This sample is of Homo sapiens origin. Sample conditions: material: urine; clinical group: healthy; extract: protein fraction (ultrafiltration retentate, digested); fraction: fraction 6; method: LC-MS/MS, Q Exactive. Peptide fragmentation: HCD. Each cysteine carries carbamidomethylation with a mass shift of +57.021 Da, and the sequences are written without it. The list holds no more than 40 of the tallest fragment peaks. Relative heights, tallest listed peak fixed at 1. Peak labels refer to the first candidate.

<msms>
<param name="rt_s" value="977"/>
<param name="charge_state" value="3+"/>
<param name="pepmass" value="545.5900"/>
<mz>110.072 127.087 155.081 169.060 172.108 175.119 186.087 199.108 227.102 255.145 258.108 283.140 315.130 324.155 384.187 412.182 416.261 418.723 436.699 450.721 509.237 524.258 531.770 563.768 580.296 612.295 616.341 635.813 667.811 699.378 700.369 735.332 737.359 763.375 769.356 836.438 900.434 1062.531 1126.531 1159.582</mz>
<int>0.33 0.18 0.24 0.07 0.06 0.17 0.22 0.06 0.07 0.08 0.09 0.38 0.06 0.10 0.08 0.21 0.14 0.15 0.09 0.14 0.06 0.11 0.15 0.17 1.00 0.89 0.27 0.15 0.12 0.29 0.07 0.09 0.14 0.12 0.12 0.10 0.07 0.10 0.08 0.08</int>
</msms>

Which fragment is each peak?
  580.296 y10-CH4SO²⁺
  612.295 y10²⁺
  283.140 b3
  110.072 imm(H)
  699.378 y6-CH4SO
  616.341 y5
  155.081 b2
  186.087 int GQ
  412.182 b4
  127.087 a2
  175.119 y1
  563.768 y9²⁺
  531.770 y9-CH4SO²⁺
  418.723 y7-CH4SO²⁺
  737.359 y13-CH4SO²⁺
  416.261 y3
  450.721 y7²⁺
  769.356 y13²⁺
  763.375 y6
  667.811 y11-H2O²⁺
  524.258 precursor-CH4SO³⁺
  836.438 y7-CH4SO
  1062.531 y9-CH4SO
  324.155 int EPP
  735.332 b7
  258.108 int QE
  436.699 b8²⁺
  384.187 a4
  1126.531 y9
  1159.582 y10-CH4SO
  255.145 a3
  227.102 int EP
  900.434 y7
  509.237 b5
  315.130 int GQE
  199.108 int EP-CO

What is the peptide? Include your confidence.
PGQEPPEHM[Oxidation]AELQR [almost certain, 99%]

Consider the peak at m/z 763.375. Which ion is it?
At m/z 763.375 the ion is y6, which denotes the last 6 residues (MAELQR), charge 1+.

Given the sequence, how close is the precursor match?
Theoretical m/z 545.5912; mass error -2.3 ppm.

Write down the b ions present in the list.
b2, b3, b4, b5, b7 and b8.

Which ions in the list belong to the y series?
y1, y3, y5, y6, y7, y9, y10 and y13.